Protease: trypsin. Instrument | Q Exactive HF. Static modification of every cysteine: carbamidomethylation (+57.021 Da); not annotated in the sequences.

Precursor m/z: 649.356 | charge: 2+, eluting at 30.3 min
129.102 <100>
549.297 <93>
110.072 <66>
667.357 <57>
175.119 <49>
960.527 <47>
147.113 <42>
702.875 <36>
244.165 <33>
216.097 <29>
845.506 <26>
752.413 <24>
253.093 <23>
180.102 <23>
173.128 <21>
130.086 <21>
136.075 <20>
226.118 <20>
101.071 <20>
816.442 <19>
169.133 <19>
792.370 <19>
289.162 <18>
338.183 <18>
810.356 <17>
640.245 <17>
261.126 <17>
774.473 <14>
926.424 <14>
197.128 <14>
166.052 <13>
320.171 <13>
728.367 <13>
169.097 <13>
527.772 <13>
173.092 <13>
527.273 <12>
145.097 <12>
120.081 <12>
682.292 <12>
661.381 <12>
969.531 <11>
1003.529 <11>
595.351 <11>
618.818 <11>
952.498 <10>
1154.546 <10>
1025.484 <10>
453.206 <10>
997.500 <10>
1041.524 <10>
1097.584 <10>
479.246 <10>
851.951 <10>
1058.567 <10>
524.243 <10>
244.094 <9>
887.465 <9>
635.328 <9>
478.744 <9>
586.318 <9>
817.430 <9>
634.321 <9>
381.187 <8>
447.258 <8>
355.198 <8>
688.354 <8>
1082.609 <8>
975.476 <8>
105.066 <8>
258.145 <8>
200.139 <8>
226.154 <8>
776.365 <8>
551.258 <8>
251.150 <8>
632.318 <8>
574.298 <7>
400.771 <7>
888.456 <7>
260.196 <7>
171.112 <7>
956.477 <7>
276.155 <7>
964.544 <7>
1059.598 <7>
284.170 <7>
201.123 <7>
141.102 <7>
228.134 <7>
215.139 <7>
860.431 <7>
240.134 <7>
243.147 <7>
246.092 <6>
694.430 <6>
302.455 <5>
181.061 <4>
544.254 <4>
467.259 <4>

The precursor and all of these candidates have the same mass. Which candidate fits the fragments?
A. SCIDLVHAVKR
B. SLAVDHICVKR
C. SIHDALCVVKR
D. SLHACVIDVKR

Choice C, SIHDALCVVKR. Matches among the b and y ions: 1 for A, 4 for B, 11 for C and 6 for D.

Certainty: 0.99
Ions assigned: {"110.072": "imm H", "173.128": "a2", "175.119": "y1", "201.123": "b2", "320.171": "b3-H2O", "338.183": "b3", "453.206": "b4", "524.243": "b5", "549.297": "y9^2", "661.381": "y5", "774.473": "y6", "845.506": "y7", "960.527": "y8", "1097.584": "y9"}